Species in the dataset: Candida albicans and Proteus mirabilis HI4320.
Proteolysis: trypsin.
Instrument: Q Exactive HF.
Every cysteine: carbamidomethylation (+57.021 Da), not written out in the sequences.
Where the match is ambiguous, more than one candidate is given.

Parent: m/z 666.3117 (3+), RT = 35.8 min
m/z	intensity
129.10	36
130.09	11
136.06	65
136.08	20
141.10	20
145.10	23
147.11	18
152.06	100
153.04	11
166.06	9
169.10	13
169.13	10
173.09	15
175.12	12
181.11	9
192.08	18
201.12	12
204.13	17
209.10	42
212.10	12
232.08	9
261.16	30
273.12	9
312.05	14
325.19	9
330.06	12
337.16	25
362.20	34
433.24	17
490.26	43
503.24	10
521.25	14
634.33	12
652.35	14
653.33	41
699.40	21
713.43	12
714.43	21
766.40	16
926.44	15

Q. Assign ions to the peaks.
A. 490.26: y6 | 209.10: b2 | 653.33: y7 | 129.10: y1-H2O | 362.20: y4 | 261.16: y3 | 337.16: b3 | 136.08: imm. Y | 147.11: y1 | 204.13: y2 | 433.24: y5 | 766.40: y8 | 926.44: y9 | 173.09: y4-NH3 2+ | 521.25: b5-H2O | 652.35: b6 | 634.33: b6-H2O | 130.09: y1-NH3 | 181.11: a2 | 273.12: internal GNT

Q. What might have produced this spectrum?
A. AHQTTIM[Oxidation]GNTCLYGATGGK
ID confidence: almost certain, 99%

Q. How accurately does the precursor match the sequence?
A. m/z calculated: 666.3120. Resulting error: -0.5 ppm.

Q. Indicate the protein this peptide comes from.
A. Glutamate synthase [NADPH] large chain (gltB, B4EXM7, Proteus mirabilis), residues 1318 to 1336.